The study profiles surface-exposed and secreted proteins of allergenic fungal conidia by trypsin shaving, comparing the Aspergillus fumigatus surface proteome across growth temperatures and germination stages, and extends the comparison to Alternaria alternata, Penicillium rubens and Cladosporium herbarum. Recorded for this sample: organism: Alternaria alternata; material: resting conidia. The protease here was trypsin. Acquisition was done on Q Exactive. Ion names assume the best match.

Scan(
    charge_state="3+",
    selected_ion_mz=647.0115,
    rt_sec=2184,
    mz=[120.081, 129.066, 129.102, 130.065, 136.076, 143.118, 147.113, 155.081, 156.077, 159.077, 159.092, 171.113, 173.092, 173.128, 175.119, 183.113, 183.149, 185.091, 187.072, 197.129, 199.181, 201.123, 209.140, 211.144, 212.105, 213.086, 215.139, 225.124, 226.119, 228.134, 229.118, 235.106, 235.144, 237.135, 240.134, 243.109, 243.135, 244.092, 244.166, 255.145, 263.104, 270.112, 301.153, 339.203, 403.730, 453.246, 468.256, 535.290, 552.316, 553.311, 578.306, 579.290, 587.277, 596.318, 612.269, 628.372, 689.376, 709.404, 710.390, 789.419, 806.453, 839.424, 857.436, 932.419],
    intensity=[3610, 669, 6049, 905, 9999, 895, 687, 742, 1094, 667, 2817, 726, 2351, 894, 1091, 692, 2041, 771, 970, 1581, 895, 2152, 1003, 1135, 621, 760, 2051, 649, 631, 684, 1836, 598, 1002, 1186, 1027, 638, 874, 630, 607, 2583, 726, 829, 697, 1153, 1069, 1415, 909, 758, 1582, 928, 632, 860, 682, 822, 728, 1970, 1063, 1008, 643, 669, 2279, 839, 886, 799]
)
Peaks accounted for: imm Y 136.08, a2+ 215.14, b2-H2O+ 225.12, y4-NH3++ 226.12, y2-H2O+ 237.14, b2+ 243.14, y2+ 255.15, int. ATQ 301.15, int. PLQ 339.20, y7++ 403.73, int. PLQN 453.25, y4+ 468.26, int. PLQNV 552.32, y5-NH3+ 579.29, y5+ 596.32, int. PLQNVH 689.38, y6+ 709.40, y7-NH3+ 789.42, y7+ 806.45, b8-H2O+ 839.42, b8+ 857.44
Call: EIEKATQGIYPLQNVHV
ID confidence: 0.90
Other possibilities: n/a
Elemental formula: C87H139N23O27; Theoretical neutral mass: 1938.0211 Da; Mass error: -4.3 ppm; Intensity explained: 39%; Bonds covered: 7 of 16; Precursor neutral mass: 1938.013 Da; Specificity: one end was not made by the enzyme; Residues the ladder does not order: E1-I2, E3-G8, I9-Y10, N14-V15, H16-V17